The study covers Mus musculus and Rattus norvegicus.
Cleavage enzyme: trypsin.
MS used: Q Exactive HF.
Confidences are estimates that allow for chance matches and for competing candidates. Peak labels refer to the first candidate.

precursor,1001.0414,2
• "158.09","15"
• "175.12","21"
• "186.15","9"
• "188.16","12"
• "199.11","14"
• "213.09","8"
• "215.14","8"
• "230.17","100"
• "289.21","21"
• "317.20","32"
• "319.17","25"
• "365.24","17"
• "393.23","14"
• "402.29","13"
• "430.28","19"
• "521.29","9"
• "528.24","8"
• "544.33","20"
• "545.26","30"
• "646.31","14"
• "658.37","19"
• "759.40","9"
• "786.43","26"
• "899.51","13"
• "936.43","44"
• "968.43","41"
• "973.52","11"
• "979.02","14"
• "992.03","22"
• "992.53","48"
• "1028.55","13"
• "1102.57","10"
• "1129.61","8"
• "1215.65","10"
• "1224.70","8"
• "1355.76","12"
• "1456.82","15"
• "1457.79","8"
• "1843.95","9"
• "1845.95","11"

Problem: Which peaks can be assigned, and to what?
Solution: 175.12: y1, 319.17: y3, 545.26: y5, 646.31: y6, 759.40: y7, 973.52: y9, 1102.57: y10, 1215.65: y11, 317.20: b1, 430.28: b2, 544.33: b3, 658.37: b4, 786.43: b5, 899.51: b6, 1028.55: b7, 1355.76: b10, 1456.82: b11, 158.09: y1-17, 528.24: y5-17, 289.21: a1, 402.29: a2, 992.03: parent-18^2+, 992.53: parent-17^2+, 199.11: internal-TP, 215.14: internal-TL, 230.17: cleaved tag

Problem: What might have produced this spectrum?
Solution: (tmt)-SLNNQIETLLTPEGSR
Assignment confidence: 99%

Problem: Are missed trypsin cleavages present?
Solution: Count: 0.

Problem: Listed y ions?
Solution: y1, y3, y5, y6, y7, y9, y10 and y11.

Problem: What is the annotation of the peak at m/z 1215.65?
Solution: It is y11 at m/z 1215.65: the last 11 residues (IETLLTPEGSR), charge 1+.